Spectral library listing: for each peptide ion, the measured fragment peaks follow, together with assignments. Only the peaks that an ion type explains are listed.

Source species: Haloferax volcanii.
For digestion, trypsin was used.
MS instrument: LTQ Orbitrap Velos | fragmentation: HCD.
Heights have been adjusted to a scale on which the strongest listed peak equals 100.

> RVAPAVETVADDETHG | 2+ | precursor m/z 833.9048
102.055	5	imm(E)
110.071	100	imm(H)
195.088	7	y2-H2O+
211.120	3	internal-TH-CO
213.098	74	y2+
214.099	2	y2+ iso1
239.114	11	internal-TH
268.166	3	internal-VAP
296.136	2	y3-H2O+
299.221	2	a3+
302.098	3	internal-ADD
314.146	20	y3+
327.215	8	b3+
403.730	6	b8-H2O++
412.734	4	b8++
425.177	4	y4-H2O+
443.184	4	y4+
453.262	6	b9-H2O++
495.307	6	b5+
558.217	4	y5+
566.376	5	a6+
594.373	7	b6+
673.238	3	y6+
695.420	4	a7+
706.388	3	b7-NH3+
723.414	16	b7+
744.272	4	y7+
796.468	4	a8+
806.453	6	b8-H2O+
824.463	11	b8+
895.531	11	a9+
923.532	7	b9+
994.581	6	b10+
1092.578	2	b11-NH3+
1109.590	18	b11+
1207.612	6	b12-NH3+
1224.620	39	b12+
1325.667	8	a13+
1336.650	3	b13-NH3+
1353.666	17	b13+
1426.721	29	a14+
1436.698	13	b14-H2O+
1454.720	17	b14+
Posterior probability: 99%

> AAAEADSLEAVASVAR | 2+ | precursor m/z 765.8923
115.086	39	a2+
143.082	81	b2+
173.092	32	internal-AE-CO
175.119	55	y1+
201.087	70	internal-AE
214.119	49	b3+
246.155	20	y2+
272.124	42	internal-AAE
343.162	21	b4+
432.256	19	y4+
503.295	40	y5+
602.357	28	y6+
673.401	82	y7+
756.889	14	parent-H2O++
802.442	100	y8+
915.529	34	y9+
1002.562	84	y10+
1099.565	17	y11-H2O+
1117.585	72	y11+
1188.617	92	y12+
1317.673	40	y13+
1388.714	21	y14+
Posterior probability: 99%